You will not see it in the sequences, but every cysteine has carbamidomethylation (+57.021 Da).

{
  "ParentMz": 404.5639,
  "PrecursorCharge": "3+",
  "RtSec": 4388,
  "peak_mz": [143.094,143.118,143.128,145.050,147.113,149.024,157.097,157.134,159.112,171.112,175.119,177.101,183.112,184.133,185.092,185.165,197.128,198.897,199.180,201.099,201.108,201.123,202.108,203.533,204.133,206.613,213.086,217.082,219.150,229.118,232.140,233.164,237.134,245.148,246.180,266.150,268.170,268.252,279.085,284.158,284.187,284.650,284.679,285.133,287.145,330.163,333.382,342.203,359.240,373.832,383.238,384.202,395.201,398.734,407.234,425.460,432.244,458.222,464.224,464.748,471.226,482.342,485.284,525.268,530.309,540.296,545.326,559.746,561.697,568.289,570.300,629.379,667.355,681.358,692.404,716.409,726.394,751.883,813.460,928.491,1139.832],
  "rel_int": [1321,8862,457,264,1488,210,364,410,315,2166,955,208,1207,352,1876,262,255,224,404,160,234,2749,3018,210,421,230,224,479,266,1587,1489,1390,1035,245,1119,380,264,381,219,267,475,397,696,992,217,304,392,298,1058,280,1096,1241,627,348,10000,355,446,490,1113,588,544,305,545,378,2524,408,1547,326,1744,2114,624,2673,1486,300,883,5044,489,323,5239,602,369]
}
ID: GLLDPSVFHVK
Reliability: 99%
Theoretical neutral mass: 1210.6710 Da
Mass error: -0.9 ppm
Explained intensity: 64%
Bond coverage: 9 of 10
Source protein: Nucleolar complex protein 4 homolog (NOC4L, Q9BVI4)
Location: 332-342
Peaks accounted for:
a2 143.118
y1 147.113
internal PS-CO 157.097
b2 171.112
internal PS 185.092
internal LD-CO 201.123
internal DP 213.086
internal LD 229.118
internal HV 237.134
y2 246.180
internal PSV-H2O 266.150
internal PSV 284.158
internal FH 285.133
internal LLD 342.203
y3 383.238
internal VFH 384.202
y7(2+) 407.234
y8(2+) 464.748
y4 530.309
internal PSVFH 568.289
y5 629.379
internal PSVFHV 667.355
y6 716.409
y7 813.460
y8 928.491

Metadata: Organism of origin: Homo sapiens. The study asks how much of the proteome change seen in cell-cycle-arrested human NB4 myeloid leukemia cells reflects arrest-specific stress rather than normal cell cycle regulation. Cells were arrested in G0/G1 by serum starvation, in S phase by hydroxyurea or in G2 by the CDK1 inhibitor RO-3306, in triplicate. Label-free proteomes were compared with each other and with an earlier elutriation dataset. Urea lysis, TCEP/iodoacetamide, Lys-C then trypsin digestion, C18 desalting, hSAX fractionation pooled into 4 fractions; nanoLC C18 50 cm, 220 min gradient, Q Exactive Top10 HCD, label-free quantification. The fragmentation method was HCD.